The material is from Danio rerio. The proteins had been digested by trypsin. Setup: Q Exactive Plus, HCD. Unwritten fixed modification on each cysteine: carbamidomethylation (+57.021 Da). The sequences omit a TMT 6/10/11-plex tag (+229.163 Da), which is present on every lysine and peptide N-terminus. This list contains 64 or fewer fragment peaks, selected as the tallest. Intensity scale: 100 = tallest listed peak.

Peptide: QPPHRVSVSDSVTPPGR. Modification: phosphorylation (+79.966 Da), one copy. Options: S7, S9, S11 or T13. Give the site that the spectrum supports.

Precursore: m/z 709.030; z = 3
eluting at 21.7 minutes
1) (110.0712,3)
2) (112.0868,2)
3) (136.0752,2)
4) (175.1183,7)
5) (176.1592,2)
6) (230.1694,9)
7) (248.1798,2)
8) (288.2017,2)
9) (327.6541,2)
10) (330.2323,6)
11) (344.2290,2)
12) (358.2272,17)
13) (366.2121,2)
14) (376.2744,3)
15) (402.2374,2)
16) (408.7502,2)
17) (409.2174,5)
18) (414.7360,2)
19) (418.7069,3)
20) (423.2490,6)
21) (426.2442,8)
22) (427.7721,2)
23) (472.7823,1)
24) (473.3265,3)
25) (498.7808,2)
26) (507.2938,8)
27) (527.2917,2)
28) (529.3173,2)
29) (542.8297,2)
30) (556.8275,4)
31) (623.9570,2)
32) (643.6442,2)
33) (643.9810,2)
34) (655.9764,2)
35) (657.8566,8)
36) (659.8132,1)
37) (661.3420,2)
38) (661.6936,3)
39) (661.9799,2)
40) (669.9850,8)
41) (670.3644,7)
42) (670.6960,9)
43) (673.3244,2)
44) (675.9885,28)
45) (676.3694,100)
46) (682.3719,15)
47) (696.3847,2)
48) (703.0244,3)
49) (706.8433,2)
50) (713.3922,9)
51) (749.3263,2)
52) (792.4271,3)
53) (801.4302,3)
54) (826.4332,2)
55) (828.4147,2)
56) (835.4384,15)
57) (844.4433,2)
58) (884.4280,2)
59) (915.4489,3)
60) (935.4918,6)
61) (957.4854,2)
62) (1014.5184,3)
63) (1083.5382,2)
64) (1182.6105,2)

Site: S7. Peptide: QPPHRVS[+79.9663]VSDSVTPPGR. S7, not S9, is consistent with y9+ at 915.4489 and y10+ at 1014.5184. The assignment to S7 agrees with y7+ at 713.3922, y9+ at 915.4489 and y10+ at 1014.5184, while the assignment to S11 does not. Ion evidence (y7+ at 713.3922, y9+ at 915.4489 and y10+ at 1014.5184) fits S7, not T13.

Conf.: 99%
Marked peaks:
imm. H: 110.0712
imm. R-NH3: 112.0868
y1+: 175.1183
tag ion: 230.1694
a1+: 330.2323
b1+: 358.2272
y4-NH3+: 409.2174
b5-NH3++: 414.7360
b5++: 423.2490
y4+: 426.2442
b6++: 472.7823
b7-H3PO4++: 507.2938
y5+: 527.2917
b8-H3PO4++: 556.8275
b10-H3PO4++: 657.8566
prec-H3PO4+++: 676.3694
prec-H2O+++: 703.0244
b10++: 706.8433
y7+: 713.3922
b13-H3PO4++: 801.4302
y8+: 828.4147
y16-H3PO4++: 835.4384
y16++: 884.4280
y9+: 915.4489
y10+: 1014.5184
y11-H3PO4+: 1083.5382
y12-H3PO4+: 1182.6105